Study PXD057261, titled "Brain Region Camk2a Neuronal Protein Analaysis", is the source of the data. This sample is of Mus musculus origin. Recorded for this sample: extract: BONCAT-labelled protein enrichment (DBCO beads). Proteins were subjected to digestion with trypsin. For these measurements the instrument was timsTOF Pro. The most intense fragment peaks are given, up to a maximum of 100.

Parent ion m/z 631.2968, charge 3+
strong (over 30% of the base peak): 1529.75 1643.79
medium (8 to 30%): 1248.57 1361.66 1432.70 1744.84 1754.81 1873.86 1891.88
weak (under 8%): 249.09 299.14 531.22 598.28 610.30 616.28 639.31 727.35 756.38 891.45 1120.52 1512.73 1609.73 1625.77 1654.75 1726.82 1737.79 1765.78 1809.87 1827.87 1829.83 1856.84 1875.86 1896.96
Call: M[Oxidation]TNPAIQNDFSYYRR
Probability: 99%
Lower-ranked matches: -
Calculated monoisotopic mass: 1890.8683 Da
Precursor error: +0.2 ppm
Matched intensity: 77%
Cleavages seen: 8 of 14
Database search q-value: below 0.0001
Protein match: CYFIP-related Rac1 interactor B (Cyrib, Q921M7)
Protein positions: 147-161
Assignments: 249.09 -> b2 | 299.14 -> b3-CH4SO | 531.22 -> b5 | 616.28 -> y9-NH3²⁺ | 639.31 -> internal-PAIQND | 727.35 -> y5-NH3 | 756.38 -> y12-H2O²⁺ | 891.45 -> y6 | 1120.52 -> y8 | 1248.57 -> y9 | 1361.66 -> y10 | 1432.70 -> y11 | 1512.73 -> y12-NH3 | 1529.75 -> y12 | 1643.79 -> y13 | 1726.82 -> y14-H2O | 1744.84 -> y14 | 1891.88 -> p